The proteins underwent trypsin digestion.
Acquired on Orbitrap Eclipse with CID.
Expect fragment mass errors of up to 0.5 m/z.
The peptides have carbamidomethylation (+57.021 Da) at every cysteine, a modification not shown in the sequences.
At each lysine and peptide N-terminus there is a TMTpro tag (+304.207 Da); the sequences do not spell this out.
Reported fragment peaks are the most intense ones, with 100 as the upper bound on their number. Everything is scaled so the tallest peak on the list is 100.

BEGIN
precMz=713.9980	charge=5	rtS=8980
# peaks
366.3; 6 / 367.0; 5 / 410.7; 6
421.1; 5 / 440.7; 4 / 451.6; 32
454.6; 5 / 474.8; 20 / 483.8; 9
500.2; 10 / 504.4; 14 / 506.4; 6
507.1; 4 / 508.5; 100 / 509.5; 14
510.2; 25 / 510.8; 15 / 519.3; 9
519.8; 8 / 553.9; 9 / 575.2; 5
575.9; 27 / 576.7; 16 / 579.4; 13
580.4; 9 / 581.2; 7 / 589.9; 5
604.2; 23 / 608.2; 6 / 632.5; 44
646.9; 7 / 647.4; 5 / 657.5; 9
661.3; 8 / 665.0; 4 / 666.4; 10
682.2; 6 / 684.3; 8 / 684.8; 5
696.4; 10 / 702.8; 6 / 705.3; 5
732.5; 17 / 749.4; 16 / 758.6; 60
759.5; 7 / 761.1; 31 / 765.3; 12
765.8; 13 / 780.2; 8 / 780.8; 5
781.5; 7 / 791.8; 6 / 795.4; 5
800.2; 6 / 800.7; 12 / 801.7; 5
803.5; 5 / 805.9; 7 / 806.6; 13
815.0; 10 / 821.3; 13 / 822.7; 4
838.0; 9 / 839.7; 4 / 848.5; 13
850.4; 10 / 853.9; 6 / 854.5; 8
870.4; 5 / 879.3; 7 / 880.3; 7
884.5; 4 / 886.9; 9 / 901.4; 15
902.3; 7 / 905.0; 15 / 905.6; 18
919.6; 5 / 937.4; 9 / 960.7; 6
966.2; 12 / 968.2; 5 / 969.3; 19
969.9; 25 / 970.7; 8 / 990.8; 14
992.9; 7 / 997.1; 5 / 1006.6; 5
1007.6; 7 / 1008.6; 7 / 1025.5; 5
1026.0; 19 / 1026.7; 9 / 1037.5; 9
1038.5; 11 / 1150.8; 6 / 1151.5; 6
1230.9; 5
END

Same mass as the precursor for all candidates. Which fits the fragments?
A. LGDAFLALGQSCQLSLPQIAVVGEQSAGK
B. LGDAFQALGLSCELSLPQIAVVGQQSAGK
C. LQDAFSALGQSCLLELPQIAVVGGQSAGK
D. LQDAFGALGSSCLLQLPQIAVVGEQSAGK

LQDAFSALGQSCLLELPQIAVVGGQSAGK, option C. Matched b and y fragment ions: 10 for A, 9 for B, 17 for C and 11 for D.

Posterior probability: 99%
What each peak is: 451.6: y1, 508.5: y2, 579.4: y3, 666.4: y4, 1007.6: y8, 504.4: y8²⁺, 553.9: y9²⁺, 758.6: y13²⁺, 815.0: y14²⁺, 992.9: y17²⁺, 661.3: b3, 732.5: b4, 1037.5: b7, 1150.8: b8, 905.0: b14²⁺, 969.9: b15²⁺, 1026.0: b16²⁺, 509.5: y2+i